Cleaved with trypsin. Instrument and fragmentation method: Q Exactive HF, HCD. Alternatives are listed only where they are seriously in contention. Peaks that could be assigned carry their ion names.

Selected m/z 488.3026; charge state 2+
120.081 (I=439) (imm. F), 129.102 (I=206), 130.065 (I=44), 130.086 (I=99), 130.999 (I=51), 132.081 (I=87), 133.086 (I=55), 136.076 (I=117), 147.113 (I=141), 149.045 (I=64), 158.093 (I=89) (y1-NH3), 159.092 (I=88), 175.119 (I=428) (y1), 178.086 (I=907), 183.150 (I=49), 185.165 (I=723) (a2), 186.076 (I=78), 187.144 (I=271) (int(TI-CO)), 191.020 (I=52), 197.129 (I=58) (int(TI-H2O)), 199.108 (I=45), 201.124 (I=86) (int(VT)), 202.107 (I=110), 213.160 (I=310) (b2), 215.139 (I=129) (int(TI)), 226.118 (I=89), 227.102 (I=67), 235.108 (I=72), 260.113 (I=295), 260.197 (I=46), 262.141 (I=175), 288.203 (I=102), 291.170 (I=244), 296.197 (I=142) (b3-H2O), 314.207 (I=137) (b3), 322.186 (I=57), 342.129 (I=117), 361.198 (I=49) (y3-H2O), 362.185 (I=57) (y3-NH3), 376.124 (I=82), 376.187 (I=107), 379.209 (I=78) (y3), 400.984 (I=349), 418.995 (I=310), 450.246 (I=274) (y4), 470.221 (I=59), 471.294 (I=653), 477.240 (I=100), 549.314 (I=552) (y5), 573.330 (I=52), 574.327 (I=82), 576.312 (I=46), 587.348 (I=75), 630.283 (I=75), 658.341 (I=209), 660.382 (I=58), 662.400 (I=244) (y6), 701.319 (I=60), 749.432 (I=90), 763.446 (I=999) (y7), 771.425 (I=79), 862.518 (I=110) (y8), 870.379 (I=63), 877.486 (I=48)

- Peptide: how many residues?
  A total of 9 residues.

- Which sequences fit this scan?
  1. IVTIVAFGR (99%)

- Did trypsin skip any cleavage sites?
  No, none.

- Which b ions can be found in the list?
  b2 and b3.

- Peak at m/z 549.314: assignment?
  Ion y5 is the peak at m/z 549.314: the last 5 residues (VAFGR), charge 1+.